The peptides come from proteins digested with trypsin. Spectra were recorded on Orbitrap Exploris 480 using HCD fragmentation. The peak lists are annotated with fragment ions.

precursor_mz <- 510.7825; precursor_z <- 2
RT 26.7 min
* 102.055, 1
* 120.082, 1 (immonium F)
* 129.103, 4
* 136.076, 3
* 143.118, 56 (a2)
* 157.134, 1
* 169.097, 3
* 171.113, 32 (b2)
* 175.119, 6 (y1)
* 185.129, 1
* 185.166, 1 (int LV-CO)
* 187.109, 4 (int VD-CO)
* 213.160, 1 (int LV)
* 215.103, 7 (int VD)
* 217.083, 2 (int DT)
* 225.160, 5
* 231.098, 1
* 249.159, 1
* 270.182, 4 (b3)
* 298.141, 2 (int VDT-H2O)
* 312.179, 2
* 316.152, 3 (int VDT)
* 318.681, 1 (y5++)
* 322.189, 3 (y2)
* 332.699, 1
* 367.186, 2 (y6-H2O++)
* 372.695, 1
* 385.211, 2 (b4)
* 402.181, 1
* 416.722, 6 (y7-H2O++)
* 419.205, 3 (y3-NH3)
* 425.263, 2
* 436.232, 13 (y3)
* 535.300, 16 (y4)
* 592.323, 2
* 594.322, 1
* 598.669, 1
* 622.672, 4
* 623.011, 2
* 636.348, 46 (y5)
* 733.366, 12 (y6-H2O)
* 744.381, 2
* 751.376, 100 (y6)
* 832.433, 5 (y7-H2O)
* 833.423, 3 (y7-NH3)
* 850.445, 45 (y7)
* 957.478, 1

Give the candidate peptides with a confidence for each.
GLVDTVNFR 90%

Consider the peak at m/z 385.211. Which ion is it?
m/z 385.211, ion b4, the first 4 residues (GLVD), charge 1+.

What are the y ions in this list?
y1, y2, y3, y4, y5, y6 and y7.